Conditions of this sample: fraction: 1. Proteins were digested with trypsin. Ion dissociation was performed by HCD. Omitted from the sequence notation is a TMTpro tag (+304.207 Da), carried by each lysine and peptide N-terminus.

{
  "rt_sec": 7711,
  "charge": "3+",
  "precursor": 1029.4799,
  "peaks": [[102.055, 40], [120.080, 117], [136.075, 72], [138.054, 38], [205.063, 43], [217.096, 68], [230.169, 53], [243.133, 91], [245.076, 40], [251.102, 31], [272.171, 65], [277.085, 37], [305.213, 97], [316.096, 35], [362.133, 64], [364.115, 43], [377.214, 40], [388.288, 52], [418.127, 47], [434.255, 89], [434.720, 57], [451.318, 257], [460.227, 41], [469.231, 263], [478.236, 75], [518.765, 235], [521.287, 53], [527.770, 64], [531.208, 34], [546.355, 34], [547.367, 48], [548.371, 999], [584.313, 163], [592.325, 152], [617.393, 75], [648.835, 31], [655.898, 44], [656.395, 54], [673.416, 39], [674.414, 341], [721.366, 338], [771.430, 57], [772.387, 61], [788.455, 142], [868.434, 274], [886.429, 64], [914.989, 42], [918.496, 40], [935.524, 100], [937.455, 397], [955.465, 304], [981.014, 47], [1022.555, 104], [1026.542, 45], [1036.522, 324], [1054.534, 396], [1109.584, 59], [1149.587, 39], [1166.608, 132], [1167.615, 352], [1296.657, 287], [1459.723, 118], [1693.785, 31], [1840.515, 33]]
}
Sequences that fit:
  ESAEFSVLEYSEM(ox)GSSFNGS(ph)PK | 99%
Modifications: oxidation on M13 and phosphorylation on S20
Elemental formula: C119[13C]14H203N26[15N]4O49PS
Monoisotopic mass: 3085.4125 Da
Precursor mass error: +1.8 ppm
Share of listed intensity explained: 75%
Order not shown by the fragments: S11-F17, G19-S20
Matched peaks: 451.318 = y1, 548.371 = y2, 772.387 = y4, 886.429 = y5, 434.255 = b1, 521.287 = b2, 592.325 = b3, 721.366 = b4, 868.434 = b5, 955.465 = b6, 1054.534 = b7, 1167.615 = b8, 1296.657 = b9, 1459.723 = b10, 617.393 = y3-H3PO4, 674.414 = y4-H3PO4, 788.455 = y5-H3PO4, 935.524 = y6-H3PO4, 1022.555 = y7-H3PO4, 1109.584 = y8-H3PO4, 1166.608 = y9-H3PO4, 937.455 = b6-H2O, 1036.522 = b7-H2O, 1026.542 = a7, 205.063 = int(M(ox)G), 243.133 = int(LE), 251.102 = int(YS), 277.085 = int(EM(ox)), 364.115 = int(SEM(ox)), 102.055 = E immonium, 120.080 = F immonium, 136.075 = Y immonium, 305.213 = tag ion